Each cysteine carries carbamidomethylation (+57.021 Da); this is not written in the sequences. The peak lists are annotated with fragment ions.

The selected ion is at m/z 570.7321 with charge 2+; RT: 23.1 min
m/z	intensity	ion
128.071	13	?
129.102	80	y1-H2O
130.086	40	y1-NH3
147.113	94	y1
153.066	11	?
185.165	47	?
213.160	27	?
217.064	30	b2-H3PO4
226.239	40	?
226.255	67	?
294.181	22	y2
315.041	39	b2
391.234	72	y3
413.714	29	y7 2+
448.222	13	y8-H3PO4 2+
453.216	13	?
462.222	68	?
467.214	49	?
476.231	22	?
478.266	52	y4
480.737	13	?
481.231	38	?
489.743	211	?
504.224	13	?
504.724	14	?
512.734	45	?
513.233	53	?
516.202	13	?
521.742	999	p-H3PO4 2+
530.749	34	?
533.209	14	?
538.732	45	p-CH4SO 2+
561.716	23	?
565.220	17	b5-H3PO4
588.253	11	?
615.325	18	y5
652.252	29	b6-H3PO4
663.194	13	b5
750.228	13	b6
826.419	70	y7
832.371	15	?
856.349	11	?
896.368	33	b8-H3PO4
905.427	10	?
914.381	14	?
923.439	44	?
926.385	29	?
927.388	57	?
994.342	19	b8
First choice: M[Oxidation]S[Phospho]PNHSPFK (secure)
Mods: oxidation on M1 and phosphorylation on S2
Molecular formula: C46H70N13O17PS
Mass error: +2.2 ppm
Bonds covered: 6 of 8
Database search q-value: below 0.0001
Observed mass: 1139.450 Da

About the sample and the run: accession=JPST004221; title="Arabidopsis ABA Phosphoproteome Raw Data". Taxonomy: Arabidopsis thaliana. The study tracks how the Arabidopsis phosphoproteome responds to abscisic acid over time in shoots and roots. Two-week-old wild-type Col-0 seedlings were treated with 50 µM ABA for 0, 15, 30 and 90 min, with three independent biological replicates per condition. Sample details: strain: Col-0; genotype: wild type; material: shoot; treatment: abscisic acid (ABA); dose: 50 µM; time: 90 min; extract: phosphopeptide enrichment (HAMMOC). Protease: trypsin. Mass spectrometer Q Exactive, fragmentation HCD.